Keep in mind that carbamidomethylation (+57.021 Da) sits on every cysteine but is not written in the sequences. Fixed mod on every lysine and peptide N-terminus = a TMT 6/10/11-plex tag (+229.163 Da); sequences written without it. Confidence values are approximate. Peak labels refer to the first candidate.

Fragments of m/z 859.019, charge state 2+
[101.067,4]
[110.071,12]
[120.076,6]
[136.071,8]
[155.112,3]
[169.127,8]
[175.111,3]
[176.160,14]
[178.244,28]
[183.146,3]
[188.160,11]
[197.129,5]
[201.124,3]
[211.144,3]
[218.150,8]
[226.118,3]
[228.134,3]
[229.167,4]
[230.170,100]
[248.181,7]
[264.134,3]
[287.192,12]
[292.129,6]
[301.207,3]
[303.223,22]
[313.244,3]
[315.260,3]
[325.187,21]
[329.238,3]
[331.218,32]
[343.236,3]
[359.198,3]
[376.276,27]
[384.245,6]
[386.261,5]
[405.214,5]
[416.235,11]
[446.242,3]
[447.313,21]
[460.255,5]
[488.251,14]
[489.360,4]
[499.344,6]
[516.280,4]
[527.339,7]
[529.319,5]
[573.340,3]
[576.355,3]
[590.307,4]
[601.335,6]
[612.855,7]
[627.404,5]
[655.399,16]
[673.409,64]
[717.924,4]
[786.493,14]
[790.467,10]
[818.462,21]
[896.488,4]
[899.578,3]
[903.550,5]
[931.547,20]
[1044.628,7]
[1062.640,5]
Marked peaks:
* 230.170 = whole tag
* 673.409 = y4
* 331.218 = b1
* 376.276 = y1
* 303.223 = a1
* 325.187 = int. PVQ
* 818.462 = b5
* 447.313 = y2
* 931.547 = b6
* 655.399 = b4
* 786.493 = y5
* 488.251 = int. PVQY
* 790.467 = a5
* 527.339 = b3
* 1044.628 = b7
* 499.344 = a3
* 601.335 = int. PVQYL
* 405.214 = int. QYL
* 627.404 = a4
* 1062.640 = y7
* 903.550 = a6
* 899.578 = y6
* 576.355 = y3
Candidates, best first: {"TPVQYLLPEAK": 0.99}
Modified residues: only the fixed ones
Intensity explained: 65%
Protein match: Carboxy-terminal domain RNA polymerase II polypeptide A small phosphatase 1 (CTDSP1, Q9GZU7)
Residues: 74-84
Taxon: Homo sapiens
Neutral mass: 1716.023 Da

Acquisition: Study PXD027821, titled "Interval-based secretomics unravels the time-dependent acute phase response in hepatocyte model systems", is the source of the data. Origin (species): Homo sapiens. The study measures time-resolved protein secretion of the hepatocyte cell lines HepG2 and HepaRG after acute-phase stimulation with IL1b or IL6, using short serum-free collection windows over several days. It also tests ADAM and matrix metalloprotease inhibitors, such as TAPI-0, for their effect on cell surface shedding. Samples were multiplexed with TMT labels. Conditions of this sample: material: secretome (cell culture supernatant). The proteins underwent trypsin digestion. The instrument was Q Exactive.